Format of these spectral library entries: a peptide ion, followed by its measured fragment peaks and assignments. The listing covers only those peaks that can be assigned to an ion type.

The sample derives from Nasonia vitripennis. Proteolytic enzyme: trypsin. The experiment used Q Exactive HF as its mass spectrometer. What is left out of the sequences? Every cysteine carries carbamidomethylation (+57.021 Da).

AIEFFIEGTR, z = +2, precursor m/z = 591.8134
998.494 | 36% y8
869.448 | 34% y7
722.383 | 31% y6
575.315 | 23% y5
462.230 | 21% y4
333.188 | 15% y3
314.170 | 12% b3
277.116 | 5% internal EF
249.123 | 8% internal EF-CO
243.133 | 6% internal IE
215.139 | 9% internal IE-CO
185.128 | 40% b2
175.119 | 21% y1
157.133 | 74% a2
120.081 | 48% immonium F
102.055 | 12% immonium E
86.097 | 100% immonium L/I
84.045 | 11% immonium E-H2O
How sure: firm

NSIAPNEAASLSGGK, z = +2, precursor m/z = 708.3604
1138.540 | 8% b12-NH3
1101.548 | 37% y12
1030.515 | 67% y11
690.377 | 5% y8
548.303 | 14% y6
515.763 | 30% y11^2+
386.203 | 14% b4
315.166 | 48% b3
298.141 | 5% b3-NH3
297.156 | 20% b3-H2O
261.158 | 5% y3
202.082 | 23% b2
147.113 | 28% y1
130.087 | 19% y1-NH3
129.102 | 100% y1-H2O
How sure: firm

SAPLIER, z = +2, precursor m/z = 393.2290
627.382 | 21% y5
530.329 | 36% y4
417.245 | 57% y3
314.194 | 100% y5^2+
304.161 | 9% y2
211.144 | 20% internal PL
183.149 | 44% internal PL-CO
175.119 | 26% y1
159.076 | 22% b2
131.081 | 55% a2
86.097 | 72% immonium L/I
84.045 | 3% immonium E-H2O
70.066 | 70% immonium P
60.045 | 4% a1
How sure: good

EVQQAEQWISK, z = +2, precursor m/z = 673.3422
989.500 | 32% y8
972.485 | 26% y8-NH3
861.443 | 64% y7
790.409 | 38% y6
661.365 | 26% y5
550.282 | 54% y9-H2O^2+
533.307 | 29% y4
347.228 | 32% y3
339.165 | 54% b3-H2O
234.145 | 76% y2
229.117 | 26% b2
211.107 | 36% b2-H2O
201.123 | 92% a2
147.113 | 53% y1
130.086 | 26% y1-NH3
129.102 | 100% y1-H2O
101.071 | 64% immonium Q
How sure: firm